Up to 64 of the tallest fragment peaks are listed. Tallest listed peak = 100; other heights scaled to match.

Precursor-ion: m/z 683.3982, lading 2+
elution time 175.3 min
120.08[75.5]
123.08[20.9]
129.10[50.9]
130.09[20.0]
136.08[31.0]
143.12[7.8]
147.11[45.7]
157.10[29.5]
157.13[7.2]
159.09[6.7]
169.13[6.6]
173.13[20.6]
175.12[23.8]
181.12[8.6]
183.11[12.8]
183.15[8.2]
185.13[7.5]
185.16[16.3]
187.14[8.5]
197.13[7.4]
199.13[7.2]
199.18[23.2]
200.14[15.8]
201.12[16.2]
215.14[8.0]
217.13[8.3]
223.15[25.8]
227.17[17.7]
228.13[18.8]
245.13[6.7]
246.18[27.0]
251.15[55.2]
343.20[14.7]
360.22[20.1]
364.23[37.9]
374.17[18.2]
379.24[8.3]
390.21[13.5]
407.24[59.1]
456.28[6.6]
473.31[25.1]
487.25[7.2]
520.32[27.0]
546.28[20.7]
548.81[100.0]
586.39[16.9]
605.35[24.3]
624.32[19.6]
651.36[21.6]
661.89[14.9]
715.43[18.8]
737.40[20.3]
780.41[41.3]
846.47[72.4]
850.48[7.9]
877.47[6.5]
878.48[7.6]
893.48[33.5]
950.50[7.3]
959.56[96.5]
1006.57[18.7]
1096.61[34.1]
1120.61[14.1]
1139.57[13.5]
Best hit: [Carbamyl]-LLHLMEILNVK
Confidence: 99%
Mods: carbamylation on the N-terminus | Molecular formula: C62H108N16O16S | Cleavages seen: 10 of 10 | Protein: Protein IMPACT (IMPACT, Q9P2X3) | Residues: 248-258 | Species: Homo sapiens | Neutral mass: 1364.782 Da
Peak annotations: 147.11 y1, 246.18 y2, 360.22 y3, 473.31 y4, 586.39 y5, 715.43 y6, 846.47 y7, 959.56 y8, 1096.61 y9, 548.81 y9++, 605.35 y10++, 157.10 b1, 407.24 b3, 520.32 b4, 651.36 b5, 780.41 b6, 893.48 b7, 1006.57 b8, 1120.61 b9, 130.09 y1-NH3, 343.20 y3-NH3, 456.28 y4-NH3, 129.10 a1, 379.24 a3, 199.18 internal IL-CO, 200.14 internal LN-CO, 217.13 internal LM-CO, 223.15 internal LH-CO, 227.17 internal IL, 228.13 internal LN, 245.13 internal LM, 251.15 internal LH, 364.23 internal LHL, 374.17 internal LME, 487.25 internal LMEI

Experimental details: Derived from Homo sapiens. Recorded for this sample: run type: fraction series; strain: HEK293; material: cells; dose: 1 mg peptide; fraction: 03. The digestion used trypsin. Ion dissociation was performed by HCD.